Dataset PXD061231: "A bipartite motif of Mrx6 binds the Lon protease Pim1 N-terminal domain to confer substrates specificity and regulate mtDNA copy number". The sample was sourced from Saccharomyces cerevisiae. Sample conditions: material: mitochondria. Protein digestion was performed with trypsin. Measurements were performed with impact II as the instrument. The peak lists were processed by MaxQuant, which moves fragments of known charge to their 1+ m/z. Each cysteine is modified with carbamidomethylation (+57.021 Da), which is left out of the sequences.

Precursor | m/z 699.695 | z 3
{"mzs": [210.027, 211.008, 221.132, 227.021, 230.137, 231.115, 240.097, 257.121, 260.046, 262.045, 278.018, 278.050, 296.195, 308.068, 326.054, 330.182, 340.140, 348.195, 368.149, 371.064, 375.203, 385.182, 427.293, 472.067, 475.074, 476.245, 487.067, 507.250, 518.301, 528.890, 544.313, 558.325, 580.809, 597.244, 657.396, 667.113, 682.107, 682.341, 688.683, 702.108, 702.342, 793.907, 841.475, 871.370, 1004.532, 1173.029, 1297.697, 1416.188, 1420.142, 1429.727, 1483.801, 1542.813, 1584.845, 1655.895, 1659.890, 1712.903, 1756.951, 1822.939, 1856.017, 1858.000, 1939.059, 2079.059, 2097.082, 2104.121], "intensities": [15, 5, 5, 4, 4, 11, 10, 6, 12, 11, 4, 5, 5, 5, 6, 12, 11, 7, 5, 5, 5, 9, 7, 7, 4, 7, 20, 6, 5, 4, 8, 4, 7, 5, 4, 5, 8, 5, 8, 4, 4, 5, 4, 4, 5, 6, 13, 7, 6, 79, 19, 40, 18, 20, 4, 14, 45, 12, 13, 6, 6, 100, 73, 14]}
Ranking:
1) QQQQTSVDVELLHTMLAR	probable, 90%
Chemical formula: C88H149N27O30S | Calculated monoisotopic mass: 2096.0684 Da | Intensity explained: 22% | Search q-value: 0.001 | Taxon: Saccharomyces cerevisiae | Precursor neutral mass: 2096.063 Da
Matched peaks: 240.097 -> b2-NH3 | 385.182 -> b3 | 841.475 -> y7 | 1297.697 -> y11 | 1483.801 -> y13 | 1584.845 -> y14 | 1712.903 -> y15 | 1822.939 -> y16-H2O | 2097.082 -> precursor